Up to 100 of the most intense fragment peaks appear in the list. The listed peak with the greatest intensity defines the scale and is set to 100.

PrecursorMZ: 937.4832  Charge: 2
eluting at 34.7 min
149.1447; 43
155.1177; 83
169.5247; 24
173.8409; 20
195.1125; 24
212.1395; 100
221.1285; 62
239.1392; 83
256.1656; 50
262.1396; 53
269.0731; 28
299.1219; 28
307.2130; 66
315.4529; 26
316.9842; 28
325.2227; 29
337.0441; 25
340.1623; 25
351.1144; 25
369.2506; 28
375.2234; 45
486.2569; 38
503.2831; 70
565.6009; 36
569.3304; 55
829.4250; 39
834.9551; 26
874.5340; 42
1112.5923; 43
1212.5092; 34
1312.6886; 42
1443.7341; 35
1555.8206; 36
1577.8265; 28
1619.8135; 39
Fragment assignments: y2 at 262.14; y3 at 375.22; y4 at 503.28; b2 at 256.17; b3 at 369.25; b5 at 569.33; y4-17 at 486.26; y10-64 at 1112.59; b2-17 at 239.14
Possible sequences:
1. [Delta:H(2)C(2)]-TKLEAEANEM[Oxidation]LVQLDK	30%
2. another sequence or form	70%
Precursor neutral mass: 1872.952 Da

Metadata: This one is from Flavobacterium johnsoniae UW101. The sample: strain: UW101; extract: SDS-PAGE gel bands, trypsin digest. Proteins were cut into peptides with trypsin. Instrument = Orbitrap Fusion Lumos.